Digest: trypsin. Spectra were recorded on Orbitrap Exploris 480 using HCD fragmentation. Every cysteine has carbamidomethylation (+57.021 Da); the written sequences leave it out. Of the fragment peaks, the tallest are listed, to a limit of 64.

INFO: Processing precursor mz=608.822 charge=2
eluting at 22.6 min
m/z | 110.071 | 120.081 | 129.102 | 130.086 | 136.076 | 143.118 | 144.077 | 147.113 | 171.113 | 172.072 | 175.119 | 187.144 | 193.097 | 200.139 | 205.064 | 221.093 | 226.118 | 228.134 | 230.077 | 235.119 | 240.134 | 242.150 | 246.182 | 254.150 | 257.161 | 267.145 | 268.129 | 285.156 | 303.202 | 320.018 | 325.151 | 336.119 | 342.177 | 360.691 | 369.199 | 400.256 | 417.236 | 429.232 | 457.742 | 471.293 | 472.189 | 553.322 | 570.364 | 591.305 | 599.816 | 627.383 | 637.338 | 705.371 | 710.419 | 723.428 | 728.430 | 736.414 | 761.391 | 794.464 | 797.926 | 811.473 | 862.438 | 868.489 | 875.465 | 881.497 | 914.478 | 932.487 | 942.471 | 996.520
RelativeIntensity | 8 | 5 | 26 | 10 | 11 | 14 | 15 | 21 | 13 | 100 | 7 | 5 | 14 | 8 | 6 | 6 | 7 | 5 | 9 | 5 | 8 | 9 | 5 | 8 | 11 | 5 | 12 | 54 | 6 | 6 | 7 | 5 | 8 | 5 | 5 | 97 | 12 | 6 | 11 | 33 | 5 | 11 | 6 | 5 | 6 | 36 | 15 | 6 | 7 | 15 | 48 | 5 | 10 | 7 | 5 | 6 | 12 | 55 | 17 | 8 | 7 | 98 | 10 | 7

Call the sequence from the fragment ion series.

Precursor neutral mass is 1215.629 Da (m/z 608.822, charge state 2+).

y series (read from the C-terminus; start 19.018, water plus a proton):
y1 147.113: +128.095 = K
y2 246.182: +99.069 = V
y3 303.202: +57.020 = G
y4 400.256: +97.054 = P
y5 471.293: +71.037 = A
y6 570.364: +99.071 = V
y7 627.383: +57.019 = G
y8 728.430: +101.047 = T
y9 875.465: +147.035 = M(+15.99)
y10 932.487: +57.022 = G
Whole peptide (MH+) minus the last y ion: 284.15 = maybe Q + R; order not shown

The b series is read from the N-terminus and starts from a proton (1.007):
b2 172.072: +171.065 = maybe G + N; order not shown
b3 285.156: +113.084 = L/I
b4 342.177: +57.021 = G

Combined: (171.065 Da)LGM(+15.99)TGVAPGVK. These steps give only the mass of each gap. Any L could be I.

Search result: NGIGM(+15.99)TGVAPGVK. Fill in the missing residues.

171.065: NG, 171.064 by calculation
Peptide mass: 1215.628 Da (calculated).

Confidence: 99%
Ions assigned: 129.102 [y1-H2O]; 130.086 [y1-NH3]; 143.118 [internal GI-CO]; 144.077 [a2]; 147.113 [y1]; 171.113 [internal GI]; 172.072 [b2]; 205.064 [internal GM(+15.99)]; 226.118 [internal APG]; 228.134 [internal GIG]; 246.182 [y2]; 254.150 [internal PGV]; 257.161 [a3]; 267.145 [b3-H2O]; 268.129 [b3-NH3]; 285.156 [b3]; 303.202 [y3]; 325.151 [b4-NH3]; 342.177 [b4]; 400.256 [y4]; 429.232 [y9-H2O²⁺]; 457.742 [y10-H2O²⁺]; 471.293 [y5]; 472.189 [b5-NH3]; 570.364 [y6]; 599.816 [precursor-H2O²⁺]; 627.383 [y7]; 710.419 [y8-H2O]; 728.430 [y8]; 811.473 [y9-CH4SO]; 868.489 [y10-CH4SO]; 875.465 [y9]; 914.478 [y10-H2O]; 932.487 [y10]